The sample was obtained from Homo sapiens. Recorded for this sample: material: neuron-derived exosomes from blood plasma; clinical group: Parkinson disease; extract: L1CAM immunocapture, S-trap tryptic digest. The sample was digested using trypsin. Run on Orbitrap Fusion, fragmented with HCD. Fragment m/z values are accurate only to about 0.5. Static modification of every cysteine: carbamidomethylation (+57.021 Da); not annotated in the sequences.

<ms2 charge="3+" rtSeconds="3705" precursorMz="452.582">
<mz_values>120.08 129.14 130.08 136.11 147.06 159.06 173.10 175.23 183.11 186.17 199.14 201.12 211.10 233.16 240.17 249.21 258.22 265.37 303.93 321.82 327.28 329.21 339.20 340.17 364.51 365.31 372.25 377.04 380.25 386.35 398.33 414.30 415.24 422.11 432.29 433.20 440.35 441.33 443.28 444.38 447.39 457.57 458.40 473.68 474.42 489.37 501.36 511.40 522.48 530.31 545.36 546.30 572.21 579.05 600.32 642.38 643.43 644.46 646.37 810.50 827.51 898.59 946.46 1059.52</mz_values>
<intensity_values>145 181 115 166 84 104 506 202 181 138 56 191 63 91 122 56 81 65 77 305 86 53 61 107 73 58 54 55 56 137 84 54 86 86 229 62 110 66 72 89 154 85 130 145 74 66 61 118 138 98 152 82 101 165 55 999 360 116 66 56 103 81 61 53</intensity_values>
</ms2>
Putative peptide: TVGSLAGQPLQER - 0.99
PTMs: none; Formula: C57H98N18O20; Theoretical neutral mass: 1354.7205 Da; Bonds covered: 8 of 12; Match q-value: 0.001; Protein: Apolipoprotein E (APOE, P02649); Protein positions: 212-224; Species: Homo sapiens; Peptide ends: one end was not made by the enzyme
Fragment assignments: {"a2": 173.10, "y1": 175.23, "b2-H2O": 183.11, "b2": 201.12, "b3-H2O": 240.17, "b3": 258.22, "b6++": 265.37, "y5++": 321.82, "b4-H2O": 327.28, "y3-NH3": 415.24, "y3": 432.29, "y3 M+1": 433.20, "b5-H2O": 440.35, "b5": 458.40, "y4": 545.36, "y5": 642.38, "y5 M+1": 643.43, "y7-NH3": 810.50, "y7": 827.51, "y8": 898.59}